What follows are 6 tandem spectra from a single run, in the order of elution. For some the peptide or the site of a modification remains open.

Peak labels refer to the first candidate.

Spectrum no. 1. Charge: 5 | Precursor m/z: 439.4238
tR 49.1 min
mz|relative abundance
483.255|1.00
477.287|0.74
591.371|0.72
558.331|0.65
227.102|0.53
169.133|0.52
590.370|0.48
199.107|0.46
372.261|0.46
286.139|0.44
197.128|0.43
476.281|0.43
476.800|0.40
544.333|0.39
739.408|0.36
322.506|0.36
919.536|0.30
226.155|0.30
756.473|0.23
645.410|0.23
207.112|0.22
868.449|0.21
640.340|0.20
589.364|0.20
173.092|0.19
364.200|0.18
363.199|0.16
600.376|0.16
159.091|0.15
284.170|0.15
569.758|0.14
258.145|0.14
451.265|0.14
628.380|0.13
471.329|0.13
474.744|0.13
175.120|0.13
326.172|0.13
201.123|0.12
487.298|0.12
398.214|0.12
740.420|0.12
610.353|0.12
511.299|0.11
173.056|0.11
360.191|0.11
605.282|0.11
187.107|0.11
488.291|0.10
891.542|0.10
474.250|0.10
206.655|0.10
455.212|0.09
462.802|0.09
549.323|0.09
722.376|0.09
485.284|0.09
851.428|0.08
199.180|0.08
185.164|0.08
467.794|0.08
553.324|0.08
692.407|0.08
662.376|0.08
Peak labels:
y3 +PKK: 372.261
y4 +V: 471.329
y5 +E: 600.376
b2 +TA: 173.092
imm(W): 159.091
ID: TAAYGHFGRDSFPWEVPKK - 0.60
Further peaks fit a co-eluting peptide: LRGISTKPVYIPEVELNHK [z=5] - y2 284.170, y3 398.214, y4 511.299, b6 628.380, y5 640.340, y6 739.408, b7 756.473, y7 868.449

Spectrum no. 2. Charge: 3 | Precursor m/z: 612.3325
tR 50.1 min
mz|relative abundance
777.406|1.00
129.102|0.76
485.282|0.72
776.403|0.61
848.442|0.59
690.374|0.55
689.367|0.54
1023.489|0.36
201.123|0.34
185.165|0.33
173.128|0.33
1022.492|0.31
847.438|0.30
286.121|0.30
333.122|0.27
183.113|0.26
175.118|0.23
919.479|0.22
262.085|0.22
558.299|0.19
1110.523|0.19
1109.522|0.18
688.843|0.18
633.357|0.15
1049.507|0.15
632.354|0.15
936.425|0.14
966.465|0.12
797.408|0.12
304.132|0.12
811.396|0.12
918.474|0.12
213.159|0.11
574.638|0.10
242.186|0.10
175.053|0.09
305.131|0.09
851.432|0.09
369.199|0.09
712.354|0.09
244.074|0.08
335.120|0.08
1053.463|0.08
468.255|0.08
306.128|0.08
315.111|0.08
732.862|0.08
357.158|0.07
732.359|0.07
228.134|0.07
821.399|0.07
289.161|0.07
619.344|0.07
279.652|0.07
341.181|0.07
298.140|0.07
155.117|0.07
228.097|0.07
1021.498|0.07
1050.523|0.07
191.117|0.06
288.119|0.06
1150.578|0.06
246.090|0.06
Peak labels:
y1 +R: 175.118
y3 +GH: 369.199
y5 +HL: 619.344
y7 +SD: 821.399
y8 +D: 936.425
y9 +I: 1049.507
y13^2: 712.354
y15^2 +GL: 797.408
y16^3 +K: 574.638
b2 +LK: 242.186
ID: LKGLGAFVIDSDHLGHR - 0.90
Modifications: none
Chemical formula: C82H131N25O23
Precursor error: -5.1 ppm
Share of listed intensity explained: 9%
Organism: Homo sapiens
Residues whose order the peaks leave open: G3-L4, G5-V8, S11-D12, H13-L14, G15-H16

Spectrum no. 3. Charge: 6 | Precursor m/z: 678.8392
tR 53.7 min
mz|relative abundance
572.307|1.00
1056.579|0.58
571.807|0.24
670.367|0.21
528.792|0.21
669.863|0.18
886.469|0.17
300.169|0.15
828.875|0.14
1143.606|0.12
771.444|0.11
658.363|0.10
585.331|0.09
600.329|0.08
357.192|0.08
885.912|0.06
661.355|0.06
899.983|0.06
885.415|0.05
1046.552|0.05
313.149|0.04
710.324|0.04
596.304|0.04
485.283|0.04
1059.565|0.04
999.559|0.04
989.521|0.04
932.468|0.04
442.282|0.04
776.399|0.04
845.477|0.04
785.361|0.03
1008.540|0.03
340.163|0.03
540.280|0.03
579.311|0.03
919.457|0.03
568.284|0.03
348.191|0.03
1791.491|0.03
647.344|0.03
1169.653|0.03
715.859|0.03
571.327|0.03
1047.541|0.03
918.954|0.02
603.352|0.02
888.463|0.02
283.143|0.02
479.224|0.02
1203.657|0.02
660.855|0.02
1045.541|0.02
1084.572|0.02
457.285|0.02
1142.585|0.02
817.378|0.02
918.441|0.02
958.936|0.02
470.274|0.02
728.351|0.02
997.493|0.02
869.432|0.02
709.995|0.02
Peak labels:
y7: 932.468
y12^2: 728.351
y13^2 +N: 785.361
y14^2 +S: 828.875
y15^2 +L: 885.415
y16^2 +M(+15.99): 958.936
y18^3 +PN: 709.995
y18^3 isotope: 710.324
y15^2 isotope: 885.912
ID: AAPQSPSVPKKPGPPVLSSDPNM(+15.99)LSNEEAGHHFEQMLK - 0.60

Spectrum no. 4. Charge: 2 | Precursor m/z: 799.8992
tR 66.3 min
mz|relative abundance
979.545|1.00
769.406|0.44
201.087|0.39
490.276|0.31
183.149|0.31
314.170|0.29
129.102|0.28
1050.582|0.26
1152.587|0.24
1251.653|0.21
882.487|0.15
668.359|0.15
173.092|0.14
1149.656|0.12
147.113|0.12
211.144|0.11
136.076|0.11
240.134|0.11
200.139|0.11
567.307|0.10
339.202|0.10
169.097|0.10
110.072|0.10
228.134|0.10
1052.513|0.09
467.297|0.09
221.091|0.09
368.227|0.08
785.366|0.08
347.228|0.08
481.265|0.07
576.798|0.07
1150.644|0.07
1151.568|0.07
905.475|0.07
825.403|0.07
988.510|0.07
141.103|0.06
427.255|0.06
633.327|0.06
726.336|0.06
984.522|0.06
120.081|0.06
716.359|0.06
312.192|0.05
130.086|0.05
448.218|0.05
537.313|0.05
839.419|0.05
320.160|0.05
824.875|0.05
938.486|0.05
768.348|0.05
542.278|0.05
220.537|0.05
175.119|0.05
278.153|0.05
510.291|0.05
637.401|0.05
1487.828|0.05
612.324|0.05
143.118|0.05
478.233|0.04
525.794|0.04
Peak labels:
y1 +K: 147.113
y2 +M: 278.153
y4 +AE: 478.233
y9: 905.475
y10 +M(+15.99): 1052.513
y11 +V: 1151.568
b2 +YG: 221.091
b3 +V: 320.160
b4 +Q: 448.218
y1-H2O: 129.102
y1-NH3: 130.086
y10-CH4SO: 988.510
imm(Y): 136.076
ID: YGVQVM(+15.99)GSGLLAEMK - 0.90
Modifications: oxidation on M6
Chemical formula: C69H115N17O22S2
Precursor error: -0.3 ppm
Share of listed intensity explained: 15%
Organism: Homo sapiens
Residues whose order the peaks leave open: Y1-G2, G7-L11, A12-E13

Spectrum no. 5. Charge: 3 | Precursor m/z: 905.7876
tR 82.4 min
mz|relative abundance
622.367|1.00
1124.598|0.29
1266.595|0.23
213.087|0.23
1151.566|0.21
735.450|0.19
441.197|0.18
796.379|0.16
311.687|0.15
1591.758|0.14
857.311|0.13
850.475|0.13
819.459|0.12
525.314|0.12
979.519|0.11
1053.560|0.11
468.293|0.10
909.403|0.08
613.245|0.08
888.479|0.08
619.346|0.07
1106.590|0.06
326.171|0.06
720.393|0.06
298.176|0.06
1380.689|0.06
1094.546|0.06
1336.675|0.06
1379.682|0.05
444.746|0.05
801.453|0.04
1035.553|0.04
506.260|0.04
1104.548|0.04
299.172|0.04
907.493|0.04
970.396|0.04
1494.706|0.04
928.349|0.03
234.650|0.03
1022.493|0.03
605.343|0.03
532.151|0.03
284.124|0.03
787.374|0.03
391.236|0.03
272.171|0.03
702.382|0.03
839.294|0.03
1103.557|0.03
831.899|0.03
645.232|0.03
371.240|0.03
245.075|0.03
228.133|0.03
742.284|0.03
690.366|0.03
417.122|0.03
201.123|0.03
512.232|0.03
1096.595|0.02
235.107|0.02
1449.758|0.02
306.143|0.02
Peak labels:
y3 +PVR: 371.240
y4 +P: 468.293
y4^2: 234.650
y5 +G: 525.314
y6 +P: 622.367
y6^2: 311.687
y7 +L: 735.450
y8 +D: 850.475
y9 +E: 979.519
y10 +D: 1094.546
y11 +G: 1151.566
y12 +D: 1266.595
y13 +I: 1379.682
y14 +D: 1494.706
y15 +P: 1591.758
y15^2: 796.379
y16^2 +A: 831.899
b3 +KYV: 391.236
b4 +D: 506.260
b5 +L: 619.346
b6 +T: 720.393
b7 +V: 819.459
b9 +SF: 1053.560
b10 +A: 1124.598
b12 +PD: 1336.675
b13 +I: 1449.758
y6-NH3: 605.343
y15-H2O^2: 787.374
b6-H2O: 702.382
b7-H2O: 801.453
b8-H2O: 888.479
b8-H2O^2: 444.746
b9-H2O: 1035.553
b10-H2O: 1106.590
a10: 1096.595
TV internal: 201.123
PD internal: 213.087
SF internal: 235.107
DE internal: 245.075
APD internal: 284.124
SFA internal: 306.143
PDI internal: 326.171
DGDE internal: 417.122
PDID internal: 441.197
PDIDGD internal: 613.245
y13 isotope: 1380.689
ID: KYVDLTVSFAPDIDGDEDLPGPPVR - 0.99
Modifications: none
Chemical formula: C122H187N29O41
Precursor error: -1.1 ppm
Share of listed intensity explained: 86%
Organism: Homo sapiens
Residues whose order the peaks leave open: K1-V3, S8-F9, P23-R25

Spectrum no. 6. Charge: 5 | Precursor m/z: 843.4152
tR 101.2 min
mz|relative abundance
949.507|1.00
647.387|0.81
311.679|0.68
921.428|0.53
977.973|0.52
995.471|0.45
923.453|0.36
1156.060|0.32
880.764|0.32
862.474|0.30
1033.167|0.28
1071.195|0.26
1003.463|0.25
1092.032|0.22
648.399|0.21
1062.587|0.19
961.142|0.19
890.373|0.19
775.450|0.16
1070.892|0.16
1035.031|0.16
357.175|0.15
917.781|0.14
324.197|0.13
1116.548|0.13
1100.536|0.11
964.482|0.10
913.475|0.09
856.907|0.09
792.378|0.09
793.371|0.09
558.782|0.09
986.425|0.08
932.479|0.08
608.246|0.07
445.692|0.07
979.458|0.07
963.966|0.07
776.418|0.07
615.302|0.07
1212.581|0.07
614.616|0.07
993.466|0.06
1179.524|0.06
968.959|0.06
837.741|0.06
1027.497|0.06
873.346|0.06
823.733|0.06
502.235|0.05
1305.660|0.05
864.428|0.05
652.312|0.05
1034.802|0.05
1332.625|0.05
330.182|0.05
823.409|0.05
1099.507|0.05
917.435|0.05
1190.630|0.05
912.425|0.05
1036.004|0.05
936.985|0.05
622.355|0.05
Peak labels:
y5: 622.355
y5^2: 311.679
y22^3: 823.409
y24^3 +DG: 880.764
y25^3 +Q: 923.453
y26^3 +I: 961.142
y27^3 +C: 995.471
y28^3 +L: 1033.167
y29^3 +I: 1070.892
b5: 608.246
b8 +PNA: 890.373
b9 +I: 1003.463
b10 +I: 1116.548
b12 +LC: 1332.625
y8-NH3: 979.458
b8-NH3: 873.346
b9-NH3: 986.425
b10-NH3: 1099.507
ILC internal: 330.182
IQD internal: 357.175
ID: AYMQNPNAIILCIQDGSVDAERSIVTDLVSQMDPHGRR - 0.90
Modifications: none
Chemical formula: C177H290N54O59S3
Precursor error: -2.8 ppm
Share of listed intensity explained: 35%
Organism: Homo sapiens
Residues whose order the peaks leave open: A1-N5, P6-A8, D15-G16, S17-D33, P34-R38

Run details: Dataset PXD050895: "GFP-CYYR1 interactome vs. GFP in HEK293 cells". The sample originates from Homo sapiens. The digesting enzyme was trypsin. Note that the data were acquired on Q Exactive HF-X with HCD fragmentation.